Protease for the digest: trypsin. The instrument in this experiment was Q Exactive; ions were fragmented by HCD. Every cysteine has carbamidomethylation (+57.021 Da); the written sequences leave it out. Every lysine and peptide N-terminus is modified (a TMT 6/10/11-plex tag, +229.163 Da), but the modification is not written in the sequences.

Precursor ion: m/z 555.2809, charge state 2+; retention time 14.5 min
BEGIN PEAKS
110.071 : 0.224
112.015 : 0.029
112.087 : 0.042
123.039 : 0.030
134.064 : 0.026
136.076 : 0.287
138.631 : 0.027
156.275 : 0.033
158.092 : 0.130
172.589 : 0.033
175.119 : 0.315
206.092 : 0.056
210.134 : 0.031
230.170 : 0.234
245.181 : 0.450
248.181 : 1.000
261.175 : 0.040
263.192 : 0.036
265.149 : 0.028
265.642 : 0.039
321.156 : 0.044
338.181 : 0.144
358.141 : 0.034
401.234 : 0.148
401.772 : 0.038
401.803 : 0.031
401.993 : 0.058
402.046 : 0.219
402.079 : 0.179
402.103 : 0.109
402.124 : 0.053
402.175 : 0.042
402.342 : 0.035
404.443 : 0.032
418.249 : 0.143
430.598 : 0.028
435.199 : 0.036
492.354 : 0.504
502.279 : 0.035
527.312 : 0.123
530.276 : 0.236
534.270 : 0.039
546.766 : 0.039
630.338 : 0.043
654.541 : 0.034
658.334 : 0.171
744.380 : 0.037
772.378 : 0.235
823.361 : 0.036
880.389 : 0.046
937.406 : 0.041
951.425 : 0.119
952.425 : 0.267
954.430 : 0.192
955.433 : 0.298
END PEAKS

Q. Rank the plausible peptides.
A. GNEQNYR
Match probability: 98%

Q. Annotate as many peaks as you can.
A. 175.119 y1; 338.181 y2; 823.361 y6; 401.234 b2; 530.276 b3; 658.334 b4; 772.378 b5; 158.092 y1-17; 321.156 y2-17; 435.199 y3-17; 502.279 a3; 630.338 a4; 744.380 a5; 546.766 precursor-17(2+); 112.087 R-17 immonium; 136.076 Y immonium; 230.170 cleaved tag

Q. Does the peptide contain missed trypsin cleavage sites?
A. No missed cleavages.

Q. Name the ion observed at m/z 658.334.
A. m/z 658.334 corresponds to b4, i.e. the first 4 residues (GNEQ), charge 1+.

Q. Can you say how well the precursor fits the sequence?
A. The error is +0.7 ppm, given a calculated m/z of 555.2805.